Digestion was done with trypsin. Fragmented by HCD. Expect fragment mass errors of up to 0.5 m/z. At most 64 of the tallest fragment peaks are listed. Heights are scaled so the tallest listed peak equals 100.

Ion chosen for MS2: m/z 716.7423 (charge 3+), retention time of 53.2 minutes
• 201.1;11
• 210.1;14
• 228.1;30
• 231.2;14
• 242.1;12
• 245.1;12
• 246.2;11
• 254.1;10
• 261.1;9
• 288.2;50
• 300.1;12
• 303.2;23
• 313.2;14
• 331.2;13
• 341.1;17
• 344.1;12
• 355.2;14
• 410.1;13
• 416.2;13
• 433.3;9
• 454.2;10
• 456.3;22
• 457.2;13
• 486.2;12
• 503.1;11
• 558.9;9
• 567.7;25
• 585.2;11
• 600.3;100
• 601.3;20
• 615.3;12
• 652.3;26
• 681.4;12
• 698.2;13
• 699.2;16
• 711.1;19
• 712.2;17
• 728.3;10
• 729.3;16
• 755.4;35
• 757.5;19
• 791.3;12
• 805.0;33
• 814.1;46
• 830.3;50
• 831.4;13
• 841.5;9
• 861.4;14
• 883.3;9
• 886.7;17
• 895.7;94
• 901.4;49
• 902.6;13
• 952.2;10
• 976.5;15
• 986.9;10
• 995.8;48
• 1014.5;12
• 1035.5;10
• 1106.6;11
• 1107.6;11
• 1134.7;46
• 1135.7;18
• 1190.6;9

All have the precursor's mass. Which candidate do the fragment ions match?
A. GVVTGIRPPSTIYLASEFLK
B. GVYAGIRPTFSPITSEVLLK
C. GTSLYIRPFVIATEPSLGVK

Candidate C, GTSLYIRPFVIATEPSLGVK.

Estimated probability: 99%
Annotated peaks:
y(6) 600.3
y(16)++ 895.7
y(8) 830.3
y(9) 901.4
y(18)++ 995.8
b(10) 1134.7
y(15)++ 814.1
y(15)-H2O++ 805.0
y(2)-H2O 228.1
b(10)++ 567.7
y(3) 303.2
y(6) isotope 601.3
y(14)++ 757.5
b(10) isotope 1135.7
b(4)-H2O 341.1
y(7) 729.3
y(4) 416.2
y(9) isotope 902.6
y(8) isotope 831.4
y(10) 1014.5
b(7) 791.3
b(11)-H2O++ 615.3
y(5)-NH3 486.2
y(2) 246.2
y(17)++ or b(18)++ 952.2
b(9) 1035.5
b(10)-H2O++ 558.9